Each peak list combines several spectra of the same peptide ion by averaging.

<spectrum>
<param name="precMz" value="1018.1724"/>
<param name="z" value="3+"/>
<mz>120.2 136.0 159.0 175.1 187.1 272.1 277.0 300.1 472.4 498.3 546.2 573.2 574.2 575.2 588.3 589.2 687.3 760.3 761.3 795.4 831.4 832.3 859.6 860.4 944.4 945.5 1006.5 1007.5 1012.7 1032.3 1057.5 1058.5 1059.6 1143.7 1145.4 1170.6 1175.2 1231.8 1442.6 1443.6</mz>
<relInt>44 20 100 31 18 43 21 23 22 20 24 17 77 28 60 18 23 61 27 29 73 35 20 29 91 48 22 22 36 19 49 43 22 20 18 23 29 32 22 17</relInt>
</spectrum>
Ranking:
1. QYLWLFEEHNVM[Oxidation]EFLILAGDHLYR | 90%
PTMs: oxidation on M12; Calculated mass: 3051.4953 Da; Explained intensity: 69%; Order taken from the database: Q1-W4, F6-F14, G19-D20, H21-Y23
Peaks accounted for: y(1) at 175.1; y(4) at 588.3; y(6) at 760.3; y(7) at 831.4; y(8) at 944.4; y(9) at 1057.5; y(10) at 1170.6; y(19)++ at 1175.2; y(20)++ at 1231.8; b(4)-H2O at 573.2; b(4)-NH3 at 574.2; b(5)-NH3 at 687.3; b(11)-NH3 at 1442.6; b(13)-H2O++ at 859.6; immonium F at 120.2; immonium Y at 136.0; immonium W at 159.0; b(4)-NH3 isotope at 575.2; y(4) isotope at 589.2; y(6) isotope at 761.3; y(7) isotope at 832.3; y(8) isotope at 945.5; b(11)-NH3 isotope at 1443.6

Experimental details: Species of origin: Zea mays. Fragmentation used: HCD. Fragment tolerance: 0.5 m/z.